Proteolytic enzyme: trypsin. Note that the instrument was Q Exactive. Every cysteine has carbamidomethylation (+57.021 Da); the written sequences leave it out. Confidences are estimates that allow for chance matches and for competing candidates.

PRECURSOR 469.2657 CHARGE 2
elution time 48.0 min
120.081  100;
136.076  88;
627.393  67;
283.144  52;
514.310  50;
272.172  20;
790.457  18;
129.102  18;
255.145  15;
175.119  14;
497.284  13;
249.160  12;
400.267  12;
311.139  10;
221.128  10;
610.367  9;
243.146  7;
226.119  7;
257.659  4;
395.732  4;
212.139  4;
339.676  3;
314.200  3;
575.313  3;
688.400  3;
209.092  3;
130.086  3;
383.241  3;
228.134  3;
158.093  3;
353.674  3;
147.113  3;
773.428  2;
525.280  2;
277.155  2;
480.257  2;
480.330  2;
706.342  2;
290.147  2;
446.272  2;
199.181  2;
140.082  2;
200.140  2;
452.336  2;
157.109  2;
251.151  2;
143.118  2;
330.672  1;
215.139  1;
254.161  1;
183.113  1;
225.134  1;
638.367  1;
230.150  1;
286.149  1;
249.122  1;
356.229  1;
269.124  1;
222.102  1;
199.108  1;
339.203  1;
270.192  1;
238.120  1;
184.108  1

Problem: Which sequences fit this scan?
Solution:
1. FYINKPR (99%)

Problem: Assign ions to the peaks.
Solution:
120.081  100 F immonium;
136.076  88 Y immonium;
627.393  67 y5;
283.144  52 a2;
514.310  50 y4;
272.172  20 y2;
790.457  18 y6;
129.102  18 ?;
255.145  15 y2-NH3;
175.119  14 y1;
497.284  13 y4-NH3;
249.160  12 int YI-CO;
400.267  12 y3;
311.139  10 b2;
221.128  10 ?;
610.367  9 y5-NH3;
243.146  7 int NK;
226.119  7 ?;
257.659  4 y4++;
395.732  4 y6++;
212.139  4 ?;
339.676  3 ?;
314.200  3 y5++;
575.313  3 ?;
688.400  3 ?;
209.092  3 ?;
130.086  3 ?;
383.241  3 y3-NH3;
228.134  3 int IN;
158.093  3 y1-NH3;
353.674  3 ?;
147.113  3 ?;
773.428  2 y6-NH3;
525.280  2 ?;
277.155  2 int YI;
480.257  2 ?;
480.330  2 ?;
706.342  2 ?;
290.147  2 ?;
446.272  2 ?;
199.181  2 ?;
140.082  2 ?;
200.140  2 int IN-CO;
452.336  2 ?;
157.109  2 y1-H2O;
251.151  2 ?;
143.118  2 ?;
330.672  1 ?;
215.139  1 ?;
254.161  1 y2-H2O;
183.113  1 ?;
225.134  1 ?;
638.367  1 ?;
230.150  1 ?;
286.149  1 ?;
249.122  1 ?;
356.229  1 int INK;
269.124  1 ?;
222.102  1 ?;
199.108  1 ?;
339.203  1 ?;
270.192  1 ?;
238.120  1 ?;
184.108  1 ?

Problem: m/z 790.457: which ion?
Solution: Peak at m/z 790.457, assigned y6: the last 6 residues (YINKPR), charge 1+.

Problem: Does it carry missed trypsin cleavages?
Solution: No, none.

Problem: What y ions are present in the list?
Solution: y1, y2, y3, y4, y5 and y6.